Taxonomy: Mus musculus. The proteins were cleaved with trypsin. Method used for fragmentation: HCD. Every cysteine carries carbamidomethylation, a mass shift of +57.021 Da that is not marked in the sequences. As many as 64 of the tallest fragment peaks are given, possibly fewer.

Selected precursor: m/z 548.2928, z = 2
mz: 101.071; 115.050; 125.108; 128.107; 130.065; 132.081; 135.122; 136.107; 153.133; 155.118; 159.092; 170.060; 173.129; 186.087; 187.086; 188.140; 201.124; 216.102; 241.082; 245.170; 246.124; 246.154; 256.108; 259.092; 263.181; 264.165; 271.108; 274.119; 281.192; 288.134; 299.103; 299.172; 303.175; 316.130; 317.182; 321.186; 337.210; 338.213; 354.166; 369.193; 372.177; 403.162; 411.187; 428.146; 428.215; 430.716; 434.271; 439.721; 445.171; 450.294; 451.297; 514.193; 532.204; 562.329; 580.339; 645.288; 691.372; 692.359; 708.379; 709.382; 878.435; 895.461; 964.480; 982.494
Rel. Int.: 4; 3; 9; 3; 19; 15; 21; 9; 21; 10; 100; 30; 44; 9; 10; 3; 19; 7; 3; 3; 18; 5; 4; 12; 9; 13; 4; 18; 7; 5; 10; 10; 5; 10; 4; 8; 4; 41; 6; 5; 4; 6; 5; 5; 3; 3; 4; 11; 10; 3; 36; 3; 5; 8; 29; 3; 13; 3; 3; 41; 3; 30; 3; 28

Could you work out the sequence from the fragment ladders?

The precursor at m/z 548.2928 with charge 2+ has a neutral mass of 1094.571 Da.

y ladder as read from the C-terminus, with water plus a proton (19.018) as the base:
y1 153.133: +134.115 = K(+6.02)
y2 281.192: +128.059 = Q
y3 338.213: +57.021 = G
y4 451.297: +113.084 = L/I
y5 580.339: +129.042 = E
y6 709.382: +129.043 = E
y7 895.461: +186.079 = W
y8 982.494: +87.033 = S
Spacing between the final y ion and MH+: 113.08 = L/I

b series, reading in from the N-terminus, initial value a proton (1.007):
b2 201.124: +200.117 = a gap that fits L/I + S, or T + V (order open)
b? 645.288: +444.164 = an unresolved gap

The peptide matched here is LSWEELGQK[Label:13C(6)]; its mass is calculated as 1094.570 Da. The masses do not tell L from I, so that choice is not read from the ladders.

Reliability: 99%
Peak annotations: 153.133: y1; 281.192: y2; 338.213: y3; 451.297: y4; 580.339: y5; 709.382: y6; 895.461: y7; 982.494: y8; 201.124: b2; 645.288: b5; 135.122: y1-H2O; 136.107: y1-NH3; 263.181: y2-H2O; 264.165: y2-NH3; 321.186: y3-NH3; 434.271: y4-NH3; 562.329: y5-H2O; 691.372: y6-H2O; 692.359: y6-NH3; 878.435: y7-NH3; 439.721: y7-NH3^2+; 964.480: y8-H2O; 369.193: b3-H2O; 173.129: a2; 186.087: int GQ; 241.082: int EE-H2O; 246.124: int SW-CO; 256.108: int SW-H2O; 259.092: int EE; 274.119: int SW; 288.134: int WE-CO; 299.172: int LGQ; 316.130: int WE; 354.166: int EEL-H2O; 372.177: int EEL; 403.162: int SWE; 428.215: int ELGQ; 445.171: int WEE; 532.204: int SWEE; 101.071: imm(Q); 159.092: imm(W)